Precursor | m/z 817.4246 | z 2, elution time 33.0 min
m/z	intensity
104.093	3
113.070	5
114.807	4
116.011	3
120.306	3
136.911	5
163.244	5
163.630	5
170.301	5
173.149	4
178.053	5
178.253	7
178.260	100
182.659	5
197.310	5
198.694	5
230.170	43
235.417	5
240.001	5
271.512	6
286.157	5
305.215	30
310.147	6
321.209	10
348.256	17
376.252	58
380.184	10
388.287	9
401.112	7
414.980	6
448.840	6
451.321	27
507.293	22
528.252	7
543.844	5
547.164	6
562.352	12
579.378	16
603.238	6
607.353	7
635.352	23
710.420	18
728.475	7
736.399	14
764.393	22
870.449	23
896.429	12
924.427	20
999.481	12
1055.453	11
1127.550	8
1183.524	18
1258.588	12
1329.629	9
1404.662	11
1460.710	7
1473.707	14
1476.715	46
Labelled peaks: y(1) = 451.321; y(2) = 579.378; y(3) = 710.420; y(4) = 870.449; y(5) = 999.481; y(6) = 1127.550; y(7) = 1258.588; b(1) = 376.252; b(2) = 507.293; b(3) = 635.352; b(4) = 764.393; b(5) = 924.427; b(6) = 1055.453; b(7) = 1183.524; y(2)-NH3 = 562.352; a(1) = 348.256; a(3) = 607.353; a(4) = 736.399; a(5) = 896.429; cleaved tag = 305.215
Ranking:
- [+304.2071]-AMQEC[+57.0215]MQK[+304.2071] | 99%
PTMs: a TMTpro tag on the N-terminus, carbamidomethylation on C5 and a TMTpro tag on K8
Calculated monoisotopic mass: 1632.8283 Da
Precursor error: +3.9 ppm
Matched intensity: 48%
Bonds covered: 7 of 7
From protein: Mitochondrial intermembrane space import and assembly protein 40 (Chchd4, Q8VEA4)
Species: Mus musculus
Observed mass: 1632.835 Da
Residues whose order the peaks leave open: none

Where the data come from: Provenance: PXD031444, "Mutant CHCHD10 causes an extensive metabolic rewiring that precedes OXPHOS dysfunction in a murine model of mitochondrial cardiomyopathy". Source organism: Mus musculus. Digestion was done with trypsin. Acquisition details: instrument Orbitrap Fusion Lumos, fragmentation HCD.